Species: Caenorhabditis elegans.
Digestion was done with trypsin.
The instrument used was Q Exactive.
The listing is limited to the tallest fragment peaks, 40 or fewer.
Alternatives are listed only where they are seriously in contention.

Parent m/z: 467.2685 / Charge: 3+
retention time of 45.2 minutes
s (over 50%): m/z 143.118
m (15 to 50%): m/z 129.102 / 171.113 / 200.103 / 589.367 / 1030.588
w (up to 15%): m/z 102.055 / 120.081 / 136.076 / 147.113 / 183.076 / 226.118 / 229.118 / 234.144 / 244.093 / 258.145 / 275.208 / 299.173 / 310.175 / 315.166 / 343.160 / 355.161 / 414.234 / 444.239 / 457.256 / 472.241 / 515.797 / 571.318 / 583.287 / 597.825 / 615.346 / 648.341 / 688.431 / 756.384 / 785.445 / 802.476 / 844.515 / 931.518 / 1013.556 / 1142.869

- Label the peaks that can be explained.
  y(1) +K (147.113); y(2) +K (275.208); y(5) +SNI (589.367); y(6) +V (688.431); y(7) +N (802.476); y(8) +E (931.518); y(9) +V (1030.588); y(9) 2+ (515.797); y(11) 2+ +AQ (615.346); b(2) +GI (171.113); y(1)-H2O (129.102); y(7)-NH3 (785.445); y(8)-H2O 2+ (457.256); y(9)-NH3 (1013.556); y(10)-NH3 2+ (571.318); a(2) (143.118); int. AQ (200.103); int. VE (229.118); int. EN (244.093); int. AQV (299.173); int. SNI (315.166); int. VEN (343.160); int. VSNI (414.234); Imm-E (102.055)

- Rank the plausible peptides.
  GIAQVENVSNIKK
Conf.: 99%
Close rivals: none

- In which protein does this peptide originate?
  Alpha-1,4 glucan phosphorylase (pygl-1, Q9N5U1), residues 52 to 64.

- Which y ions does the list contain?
  y1, y2, y5, y6, y7, y8, y9 and y11.

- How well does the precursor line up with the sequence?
  By calculation the m/z is 467.2683, which means an error of +0.4 ppm.

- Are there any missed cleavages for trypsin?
  The peptide has 1, after K12.